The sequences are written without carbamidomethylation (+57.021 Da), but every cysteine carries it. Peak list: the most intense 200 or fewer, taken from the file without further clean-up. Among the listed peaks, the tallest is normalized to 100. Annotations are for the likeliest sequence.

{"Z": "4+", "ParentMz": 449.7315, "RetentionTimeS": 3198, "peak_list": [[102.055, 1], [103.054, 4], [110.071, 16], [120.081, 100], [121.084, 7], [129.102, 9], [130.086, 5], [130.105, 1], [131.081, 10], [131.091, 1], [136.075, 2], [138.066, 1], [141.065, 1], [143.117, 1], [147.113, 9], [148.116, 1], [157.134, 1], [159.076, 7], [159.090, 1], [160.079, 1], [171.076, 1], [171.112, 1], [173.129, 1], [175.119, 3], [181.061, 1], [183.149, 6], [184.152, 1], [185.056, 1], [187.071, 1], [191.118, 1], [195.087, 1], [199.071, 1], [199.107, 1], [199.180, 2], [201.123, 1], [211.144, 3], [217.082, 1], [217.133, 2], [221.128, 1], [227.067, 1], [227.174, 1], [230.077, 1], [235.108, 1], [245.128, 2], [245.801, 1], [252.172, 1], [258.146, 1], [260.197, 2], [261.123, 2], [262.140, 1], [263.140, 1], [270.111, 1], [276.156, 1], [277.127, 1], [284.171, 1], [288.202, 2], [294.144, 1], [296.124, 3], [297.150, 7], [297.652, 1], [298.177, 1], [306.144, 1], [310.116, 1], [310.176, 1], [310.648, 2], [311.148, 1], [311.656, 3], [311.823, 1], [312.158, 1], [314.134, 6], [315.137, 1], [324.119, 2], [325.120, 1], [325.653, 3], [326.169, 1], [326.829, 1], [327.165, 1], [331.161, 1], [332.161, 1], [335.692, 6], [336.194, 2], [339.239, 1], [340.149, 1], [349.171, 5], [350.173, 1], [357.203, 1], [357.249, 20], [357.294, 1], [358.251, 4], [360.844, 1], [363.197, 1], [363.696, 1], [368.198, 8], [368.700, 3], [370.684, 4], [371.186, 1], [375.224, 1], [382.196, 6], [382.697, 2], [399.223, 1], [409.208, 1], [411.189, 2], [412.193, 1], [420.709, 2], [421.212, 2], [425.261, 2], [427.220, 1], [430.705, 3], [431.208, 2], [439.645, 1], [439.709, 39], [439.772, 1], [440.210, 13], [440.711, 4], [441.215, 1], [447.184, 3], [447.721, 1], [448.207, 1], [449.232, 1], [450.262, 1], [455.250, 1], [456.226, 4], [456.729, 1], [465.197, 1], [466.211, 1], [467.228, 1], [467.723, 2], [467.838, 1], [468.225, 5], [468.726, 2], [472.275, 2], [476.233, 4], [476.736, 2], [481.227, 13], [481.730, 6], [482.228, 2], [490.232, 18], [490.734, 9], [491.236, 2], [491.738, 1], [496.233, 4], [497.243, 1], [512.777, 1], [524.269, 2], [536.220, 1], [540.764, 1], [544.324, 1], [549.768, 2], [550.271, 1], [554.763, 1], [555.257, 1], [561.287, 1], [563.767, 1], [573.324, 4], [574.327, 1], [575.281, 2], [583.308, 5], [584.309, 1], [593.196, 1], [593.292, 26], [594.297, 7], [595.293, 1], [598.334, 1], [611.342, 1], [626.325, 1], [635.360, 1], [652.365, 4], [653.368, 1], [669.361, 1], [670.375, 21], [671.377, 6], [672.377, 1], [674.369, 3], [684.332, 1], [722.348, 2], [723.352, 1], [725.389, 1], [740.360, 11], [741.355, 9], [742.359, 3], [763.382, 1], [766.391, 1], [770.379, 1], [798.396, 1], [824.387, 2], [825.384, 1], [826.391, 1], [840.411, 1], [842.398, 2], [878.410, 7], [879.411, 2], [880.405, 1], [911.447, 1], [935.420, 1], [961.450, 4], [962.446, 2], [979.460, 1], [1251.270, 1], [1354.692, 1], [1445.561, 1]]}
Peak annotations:
y1 +K	147.113
y2 +I	260.197
y3 +P	357.249
y4 +D	472.275
y5 +T	573.324
y6 +P	670.375
y6^2	335.692
b2 +HG	195.087
b3 +D	310.116
b4 +R	466.211
b5^2 +S	277.127
b6^2 +P	325.653
b7 +I	763.382
b7^2	382.196
b8 +D	878.410
b8^2	439.709
b9 +T	979.460
b9^2	490.232
b10^2 +F	563.767
y1-18	129.102
y1-17	130.086
y3-18	339.239
y4-17	455.250
y6-18	652.365
b5-17	536.220
b8-18^2	430.705
b9-18	961.450
b9-18^2	481.227
b10-18^2	554.763
b10-17^2	555.257
int PT-28	171.112
int PI-28	183.149
int DT-18	199.071
int PT	199.107
int PI	211.144
int DT	217.082
int FP-28	217.133
int FP	245.128
int PTD-18	296.124
int SPI	298.177
int PTD	314.134
int PID	326.169
int PTDP	411.189
int PIDT	427.220
int PTDPI	524.269
immonium H	110.071
immonium F	120.081
immonium F iso1	121.084
y1-18 iso1	130.105
y1-17 iso1	131.091
y1 iso1	148.116
int PI-28 iso1	184.152
int PTD iso1	315.137
y6^2 iso1	336.194
y3 iso1	358.251
b7^2 iso1	382.697
int PTDP iso1	412.193
b8-18^2 iso1	431.208
b8^2 iso1	440.210
b8^2 iso2	440.711
b8^2 iso3	441.215
b9-18^2 iso1	481.730
b9-18^2 iso2	482.228
b9^2 iso1	490.734
b9^2 iso2	491.236
b9^2 iso3	491.738
y5 iso1	574.327
y6-18 iso1	653.368
y6 iso1	671.377
y6 iso2	672.377
b8 iso1	879.411
b9-18 iso1	962.446
Top candidate: HGDRSPIDTFPTDPIK
Match probability: 99%
Next best: none
Elemental formula: C79H122N22O26
Theoretical neutral mass: 1794.8901 Da
Error: +3.8 ppm
Explained intensity: 62%
Protein match: Prostatic acid phosphatase (ACP3, P15309)
Position in protein: 44-59
Protein's organism: Homo sapiens
Neutral mass: 1794.897 Da

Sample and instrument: Taxonomy: Homo sapiens. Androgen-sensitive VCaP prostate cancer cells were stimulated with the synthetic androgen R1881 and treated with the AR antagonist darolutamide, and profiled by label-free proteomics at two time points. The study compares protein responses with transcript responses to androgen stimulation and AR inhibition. The sample: strain: VCaP; material: prostate cancer cell line. For digestion, trypsin was used. Mass spectrometer: Q Exactive Plus. Fragmentation method: HCD.